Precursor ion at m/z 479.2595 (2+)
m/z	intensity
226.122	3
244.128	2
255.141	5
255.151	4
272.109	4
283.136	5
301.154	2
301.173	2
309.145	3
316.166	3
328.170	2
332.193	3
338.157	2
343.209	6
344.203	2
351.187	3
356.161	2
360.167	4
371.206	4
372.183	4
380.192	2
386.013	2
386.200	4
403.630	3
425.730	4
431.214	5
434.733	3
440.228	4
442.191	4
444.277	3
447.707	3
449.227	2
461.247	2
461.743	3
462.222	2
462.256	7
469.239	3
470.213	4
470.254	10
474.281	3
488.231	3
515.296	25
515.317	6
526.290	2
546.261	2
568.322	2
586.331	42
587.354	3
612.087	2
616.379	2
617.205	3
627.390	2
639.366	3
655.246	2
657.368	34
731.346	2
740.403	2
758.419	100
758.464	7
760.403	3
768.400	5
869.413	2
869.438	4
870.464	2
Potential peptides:
1) GVSQAPTAAR, 0.55
Annotation: b_3-H2O = 226.122, b_3 = 244.128, b_4 = 372.183, VSQA internal = 386.200, parent-H2O++ = 470.254, y_5 = 515.296, y_6-H2O = 568.322, y_6 = 586.331

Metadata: Species in the dataset: Homo sapiens and Sus scrofa domesticus. The proteins underwent trypsin digestion. Note that the instrument was Bruker Daltonics timsTOF series.